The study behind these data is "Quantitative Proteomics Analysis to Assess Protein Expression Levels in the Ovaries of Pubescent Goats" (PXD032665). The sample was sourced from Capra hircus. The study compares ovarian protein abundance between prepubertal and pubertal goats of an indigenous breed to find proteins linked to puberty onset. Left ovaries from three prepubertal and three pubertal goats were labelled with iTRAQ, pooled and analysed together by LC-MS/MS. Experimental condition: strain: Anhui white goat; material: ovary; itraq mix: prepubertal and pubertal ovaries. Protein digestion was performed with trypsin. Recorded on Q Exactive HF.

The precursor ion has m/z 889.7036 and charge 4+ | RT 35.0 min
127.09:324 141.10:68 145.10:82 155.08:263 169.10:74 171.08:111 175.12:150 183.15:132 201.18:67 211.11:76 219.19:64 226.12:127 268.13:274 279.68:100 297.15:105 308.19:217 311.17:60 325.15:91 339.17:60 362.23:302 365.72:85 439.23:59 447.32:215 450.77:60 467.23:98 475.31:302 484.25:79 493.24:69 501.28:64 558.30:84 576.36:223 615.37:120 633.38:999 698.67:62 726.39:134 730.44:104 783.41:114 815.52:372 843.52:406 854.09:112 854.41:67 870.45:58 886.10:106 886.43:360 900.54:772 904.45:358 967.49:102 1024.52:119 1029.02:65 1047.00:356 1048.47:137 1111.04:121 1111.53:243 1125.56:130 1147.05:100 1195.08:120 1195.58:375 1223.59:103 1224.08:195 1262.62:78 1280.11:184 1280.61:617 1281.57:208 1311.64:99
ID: none found
Observed mass: 3554.785 Da